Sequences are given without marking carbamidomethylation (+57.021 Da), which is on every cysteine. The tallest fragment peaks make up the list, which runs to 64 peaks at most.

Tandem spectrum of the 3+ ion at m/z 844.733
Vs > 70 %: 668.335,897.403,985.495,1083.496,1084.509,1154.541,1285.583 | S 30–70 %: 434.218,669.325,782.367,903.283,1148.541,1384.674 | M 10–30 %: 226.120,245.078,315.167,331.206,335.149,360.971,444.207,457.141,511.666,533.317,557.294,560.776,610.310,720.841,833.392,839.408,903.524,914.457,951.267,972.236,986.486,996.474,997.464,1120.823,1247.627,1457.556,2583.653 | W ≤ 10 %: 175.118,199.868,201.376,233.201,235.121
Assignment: AN[+0.9840]KEILDEAYVMASVDNPHVCR (prob. 99%)
Modified residues: deamidation on N2; Chemical formula: C107H170N30O37S2; Intensity explained: 70%; Organism: Homo sapiens; Neutral mass: 2531.177 Da
Fragment annotation:
175.12	y1
335.15	y2
434.22	y3
668.34	y5
782.37	y6
897.40	y7
996.47	y8
1083.50	y9
1154.54	y10
1285.58	y11
1384.67	y12
315.17	b3
444.21	b4
557.29	b5
914.46	b8
985.50	b9
1148.54	b10
1247.63	b11
235.12	int(PH)
245.08	int(DE)
1084.51	y9 isotope

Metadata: Biological source: Homo sapiens. Recorded for this sample: material: cells; genotype: EGFR T1041A; extract: EGFR immunoprecipitate; method: AP-MS, Q Exactive. Cleaved with trypsin. Fragmentation: HCD.